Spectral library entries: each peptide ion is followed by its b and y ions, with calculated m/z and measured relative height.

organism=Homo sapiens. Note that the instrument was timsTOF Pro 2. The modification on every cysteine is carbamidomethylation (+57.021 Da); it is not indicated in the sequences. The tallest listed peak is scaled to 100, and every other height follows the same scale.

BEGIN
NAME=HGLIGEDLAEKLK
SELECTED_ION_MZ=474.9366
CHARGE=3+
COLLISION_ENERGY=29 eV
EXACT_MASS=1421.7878
MZ           norm. int. % ion
195.088      53           b2
308.172      25           b3
388.292      56           y3
421.256      50           b4
478.277      62           b5
517.334      29           y4
588.372      100          y5
607.320      10           b6
701.456      8            y6
722.347      68           b7
816.483      8            y7
945.525      24           y8
1002.547     33           y9
END

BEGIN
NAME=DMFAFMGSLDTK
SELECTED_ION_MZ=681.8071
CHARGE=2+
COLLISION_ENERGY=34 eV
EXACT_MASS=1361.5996
MZ           norm. int. % ion
247.075      20           b2
248.160      17           y2
363.187      41           y3
394.143      100          b3
465.180      37           b4
563.304      10           y5
612.249      15           b5
620.325      46           y6
751.365      22           y7
898.434      66           y8
969.471      48           y9
1116.539     8            y10
END

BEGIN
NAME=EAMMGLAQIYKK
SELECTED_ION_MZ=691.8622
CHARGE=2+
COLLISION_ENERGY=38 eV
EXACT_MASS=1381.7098
MZ           norm. int. % ion
201.087      42           b2
275.208      27           y2
332.127      85           b3
438.271      100          y3
551.355      21           y4
633.273      75           b6
679.414      31           y5
750.451      46           y6
863.535      34           y7
920.556      56           y8
945.453      15           b9
1051.597     23           y9
1182.637     56           y10
END

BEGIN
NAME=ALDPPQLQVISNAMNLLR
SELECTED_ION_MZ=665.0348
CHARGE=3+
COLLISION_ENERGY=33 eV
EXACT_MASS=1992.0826
MZ           norm. int. % ion
515.330      81           y4
565.821      36           y10(2+)
629.850      32           y11(2+)
646.370      31           y5
686.392      18           y12(2+)
717.408      28           y6
735.404      74           b7
831.451      96           y7
847.475      29           y15(2+)
863.462      100          b8
918.483      44           y8
962.531      28           b9
1031.567     35           y9
1130.635     31           y10
1258.694     32           y11
END

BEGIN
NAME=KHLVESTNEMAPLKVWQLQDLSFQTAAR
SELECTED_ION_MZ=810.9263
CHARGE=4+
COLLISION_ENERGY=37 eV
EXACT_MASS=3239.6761
MZ           norm. int. % ion
317.193      15           y3
379.245      26           b3
390.704      66           y7(2+)
418.241      28           y4
478.314      30           b4
519.764      100          b9(2+)
546.299      12           y5
568.788      10           y10(2+)
585.285      51           b10(2+)
607.356      63           b5
620.803      46           b11(2+)
693.368      43           y6
694.388      12           b6
780.400      51           y7
782.399      34           y13(2+)
795.436      32           b7
893.484      10           y8
909.479      47           b8
932.493      11           b16(2+)
996.522      28           b17(2+)
1001.049     44           y17(2+)
1008.511     50           y9
1036.568     69           y18(2+)
1038.521     22           b9
1053.064     58           b18(2+)
1117.094     76           b19(2+)
1136.569     10           y10
1169.562     46           b10
1174.607     19           b20(2+)
1231.149     10           b21(2+)
1240.599     43           b11
1249.654     50           y11
1348.199     23           b23(2+)
1377.712     10           y12
END

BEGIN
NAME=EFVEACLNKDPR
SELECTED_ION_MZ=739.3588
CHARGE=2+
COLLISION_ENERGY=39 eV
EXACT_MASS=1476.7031
MZ           norm. int. % ion
272.172      100          y2
277.118      44           b2
376.187      38           b3
505.229      25           b4
515.294      37           y4
576.266      32           b5
629.337      8            y5
736.297      17           b6
742.421      8            y6
849.381      13           b7
902.451      27           y7
963.424      58           b8
973.488      45           y8
1102.531     31           y9
1201.599     8            y10
1206.546     18           b10
END

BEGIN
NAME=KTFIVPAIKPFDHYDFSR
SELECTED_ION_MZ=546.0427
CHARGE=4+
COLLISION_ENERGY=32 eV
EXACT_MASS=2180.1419
MZ           norm. int. % ion
409.219      100          y3
490.302      53           b4
524.246      75           y4
543.736      63           y8(2+)
589.371      88           b5
592.262      75           y9(2+)
656.309      14           y10(2+)
687.310      39           y5
748.370      33           y12(2+)
757.461      24           b7
824.369      65           y6
886.972      48           b15(2+)
939.396      57           y7
976.507      40           y16(2+)
1086.464     26           y8
1183.517     11           y9
END

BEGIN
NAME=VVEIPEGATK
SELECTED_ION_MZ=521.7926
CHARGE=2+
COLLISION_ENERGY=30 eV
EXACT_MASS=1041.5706
MZ           norm. int. % ion
319.198      45           y3
376.219      21           y4
505.262      39           y5
602.314      100          y6
715.398      31           y7
844.441      54           y8
END